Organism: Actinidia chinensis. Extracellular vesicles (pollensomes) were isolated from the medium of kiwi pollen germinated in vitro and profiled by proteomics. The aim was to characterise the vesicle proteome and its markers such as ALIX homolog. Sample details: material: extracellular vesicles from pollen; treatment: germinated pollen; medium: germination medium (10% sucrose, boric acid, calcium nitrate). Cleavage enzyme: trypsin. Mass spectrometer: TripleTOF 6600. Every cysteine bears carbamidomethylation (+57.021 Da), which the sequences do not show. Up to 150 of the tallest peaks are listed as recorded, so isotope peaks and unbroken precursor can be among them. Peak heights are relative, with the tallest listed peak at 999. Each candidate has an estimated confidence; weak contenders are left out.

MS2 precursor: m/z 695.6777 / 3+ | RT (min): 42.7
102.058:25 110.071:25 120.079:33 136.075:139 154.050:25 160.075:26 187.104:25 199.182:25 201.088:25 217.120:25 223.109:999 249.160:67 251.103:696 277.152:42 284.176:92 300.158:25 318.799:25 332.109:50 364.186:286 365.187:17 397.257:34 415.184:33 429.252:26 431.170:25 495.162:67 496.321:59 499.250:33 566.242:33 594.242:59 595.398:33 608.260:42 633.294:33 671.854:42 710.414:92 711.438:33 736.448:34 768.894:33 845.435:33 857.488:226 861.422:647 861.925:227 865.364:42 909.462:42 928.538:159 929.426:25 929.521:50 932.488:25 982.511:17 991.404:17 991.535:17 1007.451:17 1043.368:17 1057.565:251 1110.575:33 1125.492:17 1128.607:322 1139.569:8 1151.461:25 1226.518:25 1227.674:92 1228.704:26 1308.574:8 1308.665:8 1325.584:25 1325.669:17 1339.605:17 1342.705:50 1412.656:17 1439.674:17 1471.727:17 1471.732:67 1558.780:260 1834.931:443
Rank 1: SYLYSEDVAEAFDVVLHK (99%)
Theoretical neutral mass: 2084.0102 Da
Precursor mass error: +0.5 ppm
Matched intensity: 83%
Backbone bonds with an ion: 15 of 17
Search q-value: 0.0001
Source protein: UDP-4-keto-6-deoxy-D-glucose 3,5-epimerase/UDP-4-keto-L-rhamnose 4-keto-reductase (CEY00_Acc10023, A0A2R6R4P6)
Protein's organism: Actinidia chinensis
Assignments: imm. H = 110.071 | imm. F = 120.079 | imm. Y = 136.075 | AE internal = 201.088 | a2 = 223.109 | b2 = 251.103 | y2 = 284.176 | VAE internal = 300.158 | SED internal = 332.109 | b3 = 364.186 | b3 iso1 = 365.187 | y3 = 397.257 | EDVA internal = 415.184 | y7^2 = 429.252 | y4 = 496.321 | y5 = 595.398 | y12^2 = 671.854 | y6 = 710.414 | y7 = 857.488 | y15^2 = 861.422 | y15^2 iso1 = 861.925 | y16-NH3^2 = 909.462 | y8 = 928.538 | y9 = 1057.565 | y10-H2O = 1110.575 | y10 = 1128.607 | y11 = 1227.674 | y12-NH3 = 1325.669 | y12 = 1342.705 | y13 = 1471.732 | y14 = 1558.780 | y16 = 1834.931